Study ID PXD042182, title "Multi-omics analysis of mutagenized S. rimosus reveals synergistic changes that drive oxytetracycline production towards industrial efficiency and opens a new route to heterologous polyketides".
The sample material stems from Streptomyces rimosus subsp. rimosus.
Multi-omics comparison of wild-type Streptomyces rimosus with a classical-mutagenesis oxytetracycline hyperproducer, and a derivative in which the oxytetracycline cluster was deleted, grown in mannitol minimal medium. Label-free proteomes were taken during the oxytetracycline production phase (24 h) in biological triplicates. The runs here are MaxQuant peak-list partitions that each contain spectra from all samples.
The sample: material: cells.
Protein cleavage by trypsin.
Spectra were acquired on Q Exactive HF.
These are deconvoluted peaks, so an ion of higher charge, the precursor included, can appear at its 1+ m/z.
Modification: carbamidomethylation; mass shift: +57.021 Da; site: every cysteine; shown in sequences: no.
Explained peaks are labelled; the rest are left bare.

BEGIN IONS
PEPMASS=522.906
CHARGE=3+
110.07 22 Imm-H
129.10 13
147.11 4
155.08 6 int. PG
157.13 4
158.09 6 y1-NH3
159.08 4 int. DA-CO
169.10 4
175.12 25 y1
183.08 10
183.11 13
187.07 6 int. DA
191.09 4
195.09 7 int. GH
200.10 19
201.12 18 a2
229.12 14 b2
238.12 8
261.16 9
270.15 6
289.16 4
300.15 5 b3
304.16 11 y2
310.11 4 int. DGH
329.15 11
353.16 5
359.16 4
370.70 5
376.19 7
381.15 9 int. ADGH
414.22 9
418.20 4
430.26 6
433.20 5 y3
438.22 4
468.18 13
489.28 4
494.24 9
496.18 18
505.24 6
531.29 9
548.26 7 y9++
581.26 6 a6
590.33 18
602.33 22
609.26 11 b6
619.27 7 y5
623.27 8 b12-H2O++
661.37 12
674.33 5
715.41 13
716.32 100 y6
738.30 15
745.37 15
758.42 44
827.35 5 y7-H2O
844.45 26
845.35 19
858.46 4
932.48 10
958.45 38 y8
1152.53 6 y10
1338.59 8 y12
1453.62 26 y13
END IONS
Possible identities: {"IDADGHLEPGEEER": "99%"}
Elemental formula: C64H99N19O27; Protein match: PRC-barrel domain protein (SRIMR7_11620, A0ABY3YY85); Position in protein: 84-97; Organism: Streptomyces rimosus; Order not shown by the fragments: L7-E8, G10-E11